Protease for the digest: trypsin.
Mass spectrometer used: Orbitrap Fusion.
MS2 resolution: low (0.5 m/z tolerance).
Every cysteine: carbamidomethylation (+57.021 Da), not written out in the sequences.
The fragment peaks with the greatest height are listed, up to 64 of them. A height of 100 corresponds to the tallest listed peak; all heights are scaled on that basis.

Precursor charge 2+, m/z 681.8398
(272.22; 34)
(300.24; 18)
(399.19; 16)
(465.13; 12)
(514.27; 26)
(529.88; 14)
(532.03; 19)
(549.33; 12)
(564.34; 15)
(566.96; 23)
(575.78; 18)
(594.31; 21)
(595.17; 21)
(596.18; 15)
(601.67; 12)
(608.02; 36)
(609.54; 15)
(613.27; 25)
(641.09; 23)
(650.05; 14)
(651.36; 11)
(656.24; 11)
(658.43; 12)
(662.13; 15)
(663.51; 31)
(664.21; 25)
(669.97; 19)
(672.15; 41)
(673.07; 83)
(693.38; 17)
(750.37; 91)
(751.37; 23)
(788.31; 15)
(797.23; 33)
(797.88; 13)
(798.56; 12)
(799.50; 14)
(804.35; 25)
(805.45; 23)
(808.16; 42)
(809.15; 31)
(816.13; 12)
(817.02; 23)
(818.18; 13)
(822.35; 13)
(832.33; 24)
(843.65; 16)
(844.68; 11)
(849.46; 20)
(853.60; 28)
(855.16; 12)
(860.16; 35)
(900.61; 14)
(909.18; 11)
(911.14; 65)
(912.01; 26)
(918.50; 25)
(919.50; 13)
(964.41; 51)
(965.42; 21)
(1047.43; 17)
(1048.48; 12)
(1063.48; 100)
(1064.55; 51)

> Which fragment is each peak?
465.13 -> y4 | 594.31 -> y5 | 693.38 -> y6 | 750.37 -> y7 | 849.46 -> y8 | 964.41 -> y9 | 1063.48 -> y10 | 300.24 -> b2 | 399.19 -> b3 | 514.27 -> b4 | 613.27 -> b5 | 832.33 -> y8-NH3 | 272.22 -> a2 | 673.07 -> p-H2O^2+ | 965.42 -> y9 iso1 | 1064.55 -> y10 iso1

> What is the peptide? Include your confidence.
1. WIVDVGVENM[Oxidation]GK	0.99

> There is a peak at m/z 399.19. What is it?
The peak at m/z 399.19 comes from b3, that is, the first 3 residues (WIV), charge 1+.

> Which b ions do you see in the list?
b2, b3, b4 and b5.